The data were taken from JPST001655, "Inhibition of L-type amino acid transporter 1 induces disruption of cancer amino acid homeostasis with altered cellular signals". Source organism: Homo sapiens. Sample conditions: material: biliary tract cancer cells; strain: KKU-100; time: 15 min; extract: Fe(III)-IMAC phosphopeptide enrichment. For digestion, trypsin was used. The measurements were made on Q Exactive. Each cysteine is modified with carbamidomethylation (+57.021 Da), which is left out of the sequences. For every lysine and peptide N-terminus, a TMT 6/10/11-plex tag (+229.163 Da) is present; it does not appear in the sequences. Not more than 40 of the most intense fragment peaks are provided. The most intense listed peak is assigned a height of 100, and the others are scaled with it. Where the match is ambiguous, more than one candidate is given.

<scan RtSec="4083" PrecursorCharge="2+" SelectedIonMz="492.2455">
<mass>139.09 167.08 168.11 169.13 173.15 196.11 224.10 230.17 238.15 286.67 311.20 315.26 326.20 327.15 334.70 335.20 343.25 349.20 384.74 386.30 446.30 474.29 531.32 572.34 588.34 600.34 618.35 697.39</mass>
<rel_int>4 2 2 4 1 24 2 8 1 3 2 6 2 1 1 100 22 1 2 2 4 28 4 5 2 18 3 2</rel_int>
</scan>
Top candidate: LMGS[Phospho]PVA, almost certain, 99%
Formula: C37[13C]4H72N8[15N]O14PS | Monoisotopic mass: 982.4762 Da | Precursor mass error: +0.3 ppm | Intensity explained: 36% | Bond coverage: 3 of 6 | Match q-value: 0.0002 | Source protein: Serine/Arginine-related protein 53 (RSRC1, Q96IZ7)
Ion assignments: b2 474.29; b1 343.25; b4-H3PO4 600.34; whole tag 230.17; a1 315.26; b3 531.32; a2 446.30; b5-H3PO4 697.39